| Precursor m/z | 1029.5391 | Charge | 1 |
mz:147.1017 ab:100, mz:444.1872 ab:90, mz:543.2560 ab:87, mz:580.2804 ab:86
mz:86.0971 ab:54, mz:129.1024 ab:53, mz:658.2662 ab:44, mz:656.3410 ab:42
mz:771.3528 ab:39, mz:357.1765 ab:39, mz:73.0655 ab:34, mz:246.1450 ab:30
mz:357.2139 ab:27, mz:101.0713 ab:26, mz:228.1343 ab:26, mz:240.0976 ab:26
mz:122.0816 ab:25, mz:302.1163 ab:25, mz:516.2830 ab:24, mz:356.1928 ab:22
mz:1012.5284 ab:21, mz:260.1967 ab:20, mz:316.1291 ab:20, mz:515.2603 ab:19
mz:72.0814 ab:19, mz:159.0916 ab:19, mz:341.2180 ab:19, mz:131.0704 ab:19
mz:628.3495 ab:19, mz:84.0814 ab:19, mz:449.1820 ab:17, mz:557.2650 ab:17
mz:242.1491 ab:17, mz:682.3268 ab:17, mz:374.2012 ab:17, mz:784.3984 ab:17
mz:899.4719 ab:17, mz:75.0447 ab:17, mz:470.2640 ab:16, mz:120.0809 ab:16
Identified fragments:
246.15: y2 +QV
374.20: y3 +Q
316.13: b2 +WE
444.19: b3 +Q
543.26: b4 +V
656.34: b5 +I
784.40: b6 +Q
228.13: y2-H2O
356.19: y3-H2O
470.26: y4-NH3
515.26: a4
628.35: a5
341.22: int(QVI)
357.18: int(EQV)
72.08: imm V
86.10: imm L/I
101.07: imm Q
159.09: imm W
Candidate: WEQVIQQV (99%)
Chemical formula: C47H72N12O14 | Mass error: +2.7 ppm | Organism: Homo sapiens | Neutral mass: 1028.532 Da | Order not shown by the fragments: W1-E2, Q7-V8

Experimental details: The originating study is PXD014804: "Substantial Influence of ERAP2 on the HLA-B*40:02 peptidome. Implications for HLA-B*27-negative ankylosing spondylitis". organism=Homo sapiens. Conditions of this sample: strain: HMy2.C1R transfected with HLA-B*40:02; material: B lymphoblastoid cells; extract: HLA class I-bound peptides (W6/32 immunoaffinity, acid elution). Protease digestion: not performed. MS/MS on Q Exactive, fragmentation by HCD.